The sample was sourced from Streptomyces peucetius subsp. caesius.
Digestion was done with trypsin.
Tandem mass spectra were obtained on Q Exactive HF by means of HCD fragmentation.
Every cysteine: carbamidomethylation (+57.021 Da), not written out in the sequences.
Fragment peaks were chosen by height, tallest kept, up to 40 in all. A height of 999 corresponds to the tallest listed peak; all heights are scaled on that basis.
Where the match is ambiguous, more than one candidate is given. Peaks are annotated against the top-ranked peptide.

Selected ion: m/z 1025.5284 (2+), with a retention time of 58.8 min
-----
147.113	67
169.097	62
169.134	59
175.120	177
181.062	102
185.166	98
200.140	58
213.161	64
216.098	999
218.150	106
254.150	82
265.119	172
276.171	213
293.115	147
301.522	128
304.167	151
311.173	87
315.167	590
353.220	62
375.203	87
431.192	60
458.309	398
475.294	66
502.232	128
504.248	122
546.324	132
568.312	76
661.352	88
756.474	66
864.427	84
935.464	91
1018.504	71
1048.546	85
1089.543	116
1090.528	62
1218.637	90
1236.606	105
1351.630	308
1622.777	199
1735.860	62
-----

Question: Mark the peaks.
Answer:
147.113: y1
218.150: y2
475.294: y5
546.324: y6
661.352: y7
1018.504: y10
1089.543: y11
1236.606: y12
1351.630: y13
1622.777: y16
1735.860: y17
216.098: b2
315.167: b3
200.140: y2-H2O
568.312: b6-H2O
185.166: int. VI-CO
213.161: int. VI

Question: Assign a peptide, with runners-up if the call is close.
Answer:
- SQVIGTIDFADEIDASAVAK (prob. 0.99)